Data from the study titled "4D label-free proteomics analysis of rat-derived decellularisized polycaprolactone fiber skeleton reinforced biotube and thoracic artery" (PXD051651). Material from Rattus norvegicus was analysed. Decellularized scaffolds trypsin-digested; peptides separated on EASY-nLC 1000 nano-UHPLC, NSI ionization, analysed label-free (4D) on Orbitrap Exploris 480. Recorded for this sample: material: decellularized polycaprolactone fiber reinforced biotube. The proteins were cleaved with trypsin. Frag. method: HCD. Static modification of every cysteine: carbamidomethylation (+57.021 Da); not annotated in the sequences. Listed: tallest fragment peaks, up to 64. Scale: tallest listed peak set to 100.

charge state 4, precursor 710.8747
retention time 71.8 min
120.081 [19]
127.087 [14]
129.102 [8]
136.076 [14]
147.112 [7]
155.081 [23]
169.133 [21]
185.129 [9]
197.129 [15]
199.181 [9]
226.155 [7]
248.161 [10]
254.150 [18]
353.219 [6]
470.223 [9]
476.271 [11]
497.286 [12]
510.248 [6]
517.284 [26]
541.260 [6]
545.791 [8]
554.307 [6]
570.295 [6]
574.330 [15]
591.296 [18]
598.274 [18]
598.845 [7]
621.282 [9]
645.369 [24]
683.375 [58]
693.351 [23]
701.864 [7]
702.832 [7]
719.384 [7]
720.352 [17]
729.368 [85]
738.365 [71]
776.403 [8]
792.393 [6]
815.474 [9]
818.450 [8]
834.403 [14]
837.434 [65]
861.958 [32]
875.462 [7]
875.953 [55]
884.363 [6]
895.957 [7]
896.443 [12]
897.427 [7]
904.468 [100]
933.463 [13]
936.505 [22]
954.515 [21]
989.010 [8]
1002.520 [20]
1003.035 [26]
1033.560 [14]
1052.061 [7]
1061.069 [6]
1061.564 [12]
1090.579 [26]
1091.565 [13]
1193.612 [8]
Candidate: KGFCQVNVVDRPGPPVGPVVFDEVTK (confident, 99%)
Modifications: only the fixed ones
Monoisotopic mass: 2839.4691 Da
Matched intensity: 71%
Backbone bonds with an ion: 14 of 25
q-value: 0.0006
Neutral mass: 2839.470 Da
Residues whose order the peaks leave open: K1-Q5, V9-G13, P14-V16, E23-V24
Fragment matches: 120.081 (F immonium), 127.087 (internal-PG-CO), 129.102 (y1-H2O), 147.112 (y1), 155.081 (internal-PG), 169.133 (internal-PV-CO), 197.129 (internal-PV), 248.161 (y2), 254.150 (internal-PVG), 353.219 (internal-VGPV), 476.271 (y4), 517.284 (y9^2), 545.791 (y10^2), 591.296 (y5), 621.282 (b5), 683.375 (y13-H2O^2), 720.352 (b6), 729.368 (b13^2), 738.365 (y6), 834.403 (b7), 837.434 (y7), 875.953 (b16^2), 895.957 (b17-NH3^2), 904.468 (b17^2), 933.463 (b8), 936.505 (y8), 954.515 (y18^2), 1002.520 (b19^2), 1033.560 (y9), 1052.061 (b20^2), 1061.069 (y20^2), 1061.564 (y20^2 M+1), 1090.579 (y10)